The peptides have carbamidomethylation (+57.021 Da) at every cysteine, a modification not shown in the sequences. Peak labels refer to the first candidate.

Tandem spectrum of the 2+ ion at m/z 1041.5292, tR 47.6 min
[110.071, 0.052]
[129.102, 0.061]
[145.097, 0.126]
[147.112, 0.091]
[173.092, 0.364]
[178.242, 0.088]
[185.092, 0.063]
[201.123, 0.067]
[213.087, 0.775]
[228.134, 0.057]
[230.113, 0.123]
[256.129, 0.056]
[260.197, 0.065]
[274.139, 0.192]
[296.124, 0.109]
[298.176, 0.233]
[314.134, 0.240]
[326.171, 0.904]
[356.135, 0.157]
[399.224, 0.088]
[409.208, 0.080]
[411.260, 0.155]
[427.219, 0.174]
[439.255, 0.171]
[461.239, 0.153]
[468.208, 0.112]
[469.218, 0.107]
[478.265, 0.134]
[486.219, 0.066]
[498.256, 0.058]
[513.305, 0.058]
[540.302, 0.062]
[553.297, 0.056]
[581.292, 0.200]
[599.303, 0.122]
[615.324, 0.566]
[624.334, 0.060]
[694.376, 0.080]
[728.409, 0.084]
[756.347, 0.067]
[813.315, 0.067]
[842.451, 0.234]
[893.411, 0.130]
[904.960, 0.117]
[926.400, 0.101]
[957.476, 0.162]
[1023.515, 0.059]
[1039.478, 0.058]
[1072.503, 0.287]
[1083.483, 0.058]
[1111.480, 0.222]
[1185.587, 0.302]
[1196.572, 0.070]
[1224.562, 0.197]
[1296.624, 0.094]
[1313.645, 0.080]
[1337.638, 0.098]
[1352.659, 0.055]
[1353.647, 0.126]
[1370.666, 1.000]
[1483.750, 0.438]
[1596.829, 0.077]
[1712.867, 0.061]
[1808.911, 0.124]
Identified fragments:
147.112 y1
260.197 y2
478.265 y3
615.324 y4
728.409 y5
842.451 y6
957.476 y7
1072.503 y8
1185.587 y9
1313.645 y10
1370.666 y11
1483.750 y12
1596.829 y13
1808.911 y15
904.960 y15²⁺
173.092 b2
274.139 b3
486.219 b5
599.303 b6
129.102 y1-H2O
461.239 y3-NH3
1296.624 y10-NH3
1352.659 y11-H2O
1353.647 y11-NH3
256.129 b3-H2O
468.208 b5-H2O
581.292 b6-H2O
694.376 b7-H2O
145.097 a2
185.092 PD-CO internal
213.087 PD internal
228.134 NI internal
296.124 TPD-H2O internal
314.134 TPD internal
326.171 PDI internal
356.135 HW(diox) internal
399.224 DIIG internal
427.219 TPDI internal
439.255 PDII internal
469.218 IHW(diox) internal
624.334 PDIIGQ internal
110.071 imm. H
Proposed peptide: TATPDIIGQLDDNIHW(diox)IK, probability 0.90
Error: +0.4 ppm
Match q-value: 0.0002
Measured neutral mass: 2081.044 Da

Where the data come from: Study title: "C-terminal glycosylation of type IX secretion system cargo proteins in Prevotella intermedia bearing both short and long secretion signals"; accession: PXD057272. The sample originates from Prevotella intermedia ATCC 25611 = DSM 20706. The sample: strain: ATCC 25611; medium: brain-heart infusion and tryptic soy broth with hemin, vitamin K and cysteine; time: 24 h growth. For digestion, trypsin was used. MS instrument: Orbitrap Fusion Lumos.